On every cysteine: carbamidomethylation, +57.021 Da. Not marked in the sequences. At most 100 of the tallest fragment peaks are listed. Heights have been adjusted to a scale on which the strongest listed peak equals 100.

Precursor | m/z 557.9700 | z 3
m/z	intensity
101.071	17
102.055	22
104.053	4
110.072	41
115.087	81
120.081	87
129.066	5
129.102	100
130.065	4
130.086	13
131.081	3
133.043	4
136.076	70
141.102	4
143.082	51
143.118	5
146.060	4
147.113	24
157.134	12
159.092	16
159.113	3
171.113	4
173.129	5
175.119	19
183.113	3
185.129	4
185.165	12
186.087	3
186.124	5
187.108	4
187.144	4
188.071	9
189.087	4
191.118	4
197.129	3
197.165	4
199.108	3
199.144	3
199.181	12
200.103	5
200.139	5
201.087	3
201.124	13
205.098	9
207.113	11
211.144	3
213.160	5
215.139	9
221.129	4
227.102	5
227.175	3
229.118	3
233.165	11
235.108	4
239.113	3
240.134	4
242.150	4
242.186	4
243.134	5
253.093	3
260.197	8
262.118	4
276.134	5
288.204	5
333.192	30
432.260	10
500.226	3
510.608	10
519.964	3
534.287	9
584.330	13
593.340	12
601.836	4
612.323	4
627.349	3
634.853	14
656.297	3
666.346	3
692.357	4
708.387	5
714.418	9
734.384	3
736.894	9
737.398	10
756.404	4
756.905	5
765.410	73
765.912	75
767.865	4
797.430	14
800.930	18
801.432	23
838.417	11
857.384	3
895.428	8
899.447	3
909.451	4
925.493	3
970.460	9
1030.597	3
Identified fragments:
ion	m/z
y1	147.113
y2	333.192
y3	432.260
y8	1030.597
y9++	584.330
y10++	634.853
y11++	708.387
y12++	736.894
y13++	765.410
y13+++	510.608
y14++	800.930
y14+++	534.287
b2	143.082
b3	200.103
b10++	500.226
y1-H2O	129.102
y1-NH3	130.086
y13-H2O++	756.404
b4-H2O	239.113
a2	115.087
AG-CO internal	101.071
AG internal	129.066
AGG internal	186.087
LL-CO internal	199.181
GF internal	205.098
EL-CO internal	215.139
LL internal	227.175
LK internal	242.186
EL internal	243.134
HD internal	253.093
GGF internal	262.118
E immonium	102.055
H immonium	110.072
F immonium	120.081
W immonium	159.092
y12++ isotope	737.398
y13-H2O++ isotope	756.905
y13++ isotope	765.912
y14++ isotope	801.432
First choice: AAGGFTHDELLKVWK - good
Modifications: none
Molecular formula: C78H118N20O21
Theoretical neutral mass: 1670.8780 Da
Bond coverage: 11 of 14
From protein: Ribosomal RNA processing protein 1 homolog A (RRP1, P56182)
Residues: 43-57
Organism: Homo sapiens
Precursor neutral mass: 1670.888 Da

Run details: Sampled organism(s): Homo sapiens. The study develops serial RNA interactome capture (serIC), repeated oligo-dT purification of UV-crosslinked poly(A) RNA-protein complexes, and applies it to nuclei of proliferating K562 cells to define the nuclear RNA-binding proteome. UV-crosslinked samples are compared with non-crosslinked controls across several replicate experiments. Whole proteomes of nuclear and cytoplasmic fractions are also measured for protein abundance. Experimental condition: strain: K562; material: nuclear fraction; extract: total protein; method: nanoLC-MS/MS Q Exactive Plus, data-dependent. Proteins were subjected to digestion with trypsin. Acquired with HCD fragmentation.